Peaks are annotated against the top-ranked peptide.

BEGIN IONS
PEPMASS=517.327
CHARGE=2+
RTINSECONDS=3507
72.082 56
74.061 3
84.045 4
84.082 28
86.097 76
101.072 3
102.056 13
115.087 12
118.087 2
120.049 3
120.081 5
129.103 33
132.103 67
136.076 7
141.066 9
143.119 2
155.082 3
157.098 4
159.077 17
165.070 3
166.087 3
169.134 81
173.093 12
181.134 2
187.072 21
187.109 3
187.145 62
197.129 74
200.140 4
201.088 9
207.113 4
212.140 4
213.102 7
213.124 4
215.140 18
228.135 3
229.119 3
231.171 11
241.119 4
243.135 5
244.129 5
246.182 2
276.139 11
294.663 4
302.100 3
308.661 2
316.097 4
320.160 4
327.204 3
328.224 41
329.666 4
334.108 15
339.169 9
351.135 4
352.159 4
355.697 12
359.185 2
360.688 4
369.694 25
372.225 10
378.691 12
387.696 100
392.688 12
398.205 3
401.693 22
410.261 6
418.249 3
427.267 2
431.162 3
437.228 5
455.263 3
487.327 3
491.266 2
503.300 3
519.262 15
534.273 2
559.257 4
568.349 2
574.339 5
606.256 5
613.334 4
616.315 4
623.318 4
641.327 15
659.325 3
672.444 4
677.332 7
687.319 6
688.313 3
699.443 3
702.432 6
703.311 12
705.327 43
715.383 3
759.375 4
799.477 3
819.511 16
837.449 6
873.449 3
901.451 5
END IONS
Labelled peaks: 118.087 = y1 +V | 246.182 = y2 +K | 487.327 = y5 +GIA | 672.444 = y7 +GK | 819.511 = y8 +F | 410.261 = y8++ | 215.140 = b2 +TI | 197.129 = b2-H2O | 74.061 = a1 | 187.145 = a2 | 72.082 = imm. V | 84.082 = imm. K-NH3 | 86.097 = imm. L/I | 120.081 = imm. F
Suggested sequence: TIFGKGIAKV, weak, 50%

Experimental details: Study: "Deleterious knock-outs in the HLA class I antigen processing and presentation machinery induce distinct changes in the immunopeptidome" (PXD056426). The analysed material came from Homo sapiens. Experimental condition: strain: HAP1; material: cultured cells; extract: HLA class I immunopeptides (W6/32 immunoprecipitation). These are peptides measured without any protease digest. Fragmentation: HCD; instrument: Q Exactive HF.